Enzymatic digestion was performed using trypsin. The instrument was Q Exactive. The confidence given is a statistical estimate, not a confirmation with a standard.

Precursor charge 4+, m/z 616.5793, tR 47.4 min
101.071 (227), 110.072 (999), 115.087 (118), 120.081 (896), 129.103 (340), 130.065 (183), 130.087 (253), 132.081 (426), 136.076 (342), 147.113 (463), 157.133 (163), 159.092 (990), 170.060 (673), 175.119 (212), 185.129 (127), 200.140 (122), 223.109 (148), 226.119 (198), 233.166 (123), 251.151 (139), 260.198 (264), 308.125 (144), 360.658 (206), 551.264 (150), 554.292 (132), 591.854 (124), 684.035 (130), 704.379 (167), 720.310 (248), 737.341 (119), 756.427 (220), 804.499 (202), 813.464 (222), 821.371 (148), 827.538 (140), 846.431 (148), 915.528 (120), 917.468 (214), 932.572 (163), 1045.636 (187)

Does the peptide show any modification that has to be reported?
The answer is no.

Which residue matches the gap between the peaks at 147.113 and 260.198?
The gap is 113.085, which matches leucine or isoleucine (L/I), residue mass 113.084.

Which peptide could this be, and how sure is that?
WNIHADTPQAFHIQGVQFLIK (0.99)

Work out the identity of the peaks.
101.071: immonium Q, 110.072: immonium H, 120.081: immonium F, 129.103: y1-18, 130.087: y1-17, 147.113: y1, 159.092: immonium W, 226.119: internal-PQ, 251.151: internal-IH, 260.198: y2, 360.658: b6-17^2, 591.854: y10^2, 684.035: y18^3, 720.310: b6-17, 737.341: b6, 756.427: y13-17^2, 804.499: y7, 813.464: y14^2, 915.528: y8-17, 1045.636: y9

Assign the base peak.
What appears at m/z 110.072 is immonium H, namely the immonium ion of histidine.